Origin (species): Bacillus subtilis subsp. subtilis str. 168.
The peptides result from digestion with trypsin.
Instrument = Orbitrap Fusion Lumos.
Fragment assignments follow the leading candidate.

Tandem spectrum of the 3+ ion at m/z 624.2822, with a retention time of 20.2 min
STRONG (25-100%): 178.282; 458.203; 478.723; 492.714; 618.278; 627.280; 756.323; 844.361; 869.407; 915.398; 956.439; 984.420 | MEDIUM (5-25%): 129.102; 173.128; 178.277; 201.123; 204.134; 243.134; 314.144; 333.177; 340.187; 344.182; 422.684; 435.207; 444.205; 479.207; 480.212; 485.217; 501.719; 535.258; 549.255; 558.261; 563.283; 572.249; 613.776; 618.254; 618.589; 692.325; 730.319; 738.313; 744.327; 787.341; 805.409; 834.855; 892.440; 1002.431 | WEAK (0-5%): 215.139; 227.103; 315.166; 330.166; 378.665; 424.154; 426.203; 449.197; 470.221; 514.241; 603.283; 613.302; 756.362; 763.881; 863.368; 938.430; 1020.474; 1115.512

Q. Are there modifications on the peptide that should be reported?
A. Yes. Mods: oxidation on M1 and oxidation on M15.

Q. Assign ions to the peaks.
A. [(204.13, "y_2"), (333.18, "y_3"), (480.21, "y_4"), (627.28, "y_5"), (314.14, "y_5++"), (756.32, "y_6"), (378.67, "y_6++"), (869.41, "y_7"), (435.21, "y_7++"), (956.44, "y_8"), (478.72, "y_8++"), (514.24, "y_9++"), (485.22, "b_4"), (572.25, "b_5"), (730.32, "b_7"), (787.34, "b_8"), (844.36, "b_9"), (422.68, "b_9++"), (915.40, "b_10"), (458.20, "b_10++"), (1002.43, "b_11"), (501.72, "b_11++"), (1115.51, "b_12"), (558.26, "b_12++"), (129.10, "y_1-H2O"), (315.17, "y_3-H2O"), (563.28, "y_5-CH4SO"), (692.33, "y_6-CH4SO"), (738.31, "y_6-H2O"), (805.41, "y_7-CH4SO"), (426.20, "y_7-H2O++"), (892.44, "y_8-CH4SO"), (938.43, "y_8-H2O"), (449.20, "b_10-H2O++"), (984.42, "b_11-H2O"), (492.71, "b_11-H2O++"), (549.26, "b_12-H2O++"), (613.78, "b_13-H2O++"), (618.28, "prec-H2O+++"), (173.13, "internal-IS-CO"), (201.12, "internal-IS"), (215.14, "internal-LE-CO"), (243.13, "internal-LE"), (330.17, "internal-SLE"), (424.15, "internal-EFM(ox)")]

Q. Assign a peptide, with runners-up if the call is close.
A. M(ox)SHISTGGGASLEFM(ox)EGK
Conf.: very strong

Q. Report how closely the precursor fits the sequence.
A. The calculated m/z comes out at 624.2818, for an error of +0.6 ppm.

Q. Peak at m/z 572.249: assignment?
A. m/z 572.249 is due to b_5, that is, the first 5 residues (MSHIS), charge 1+.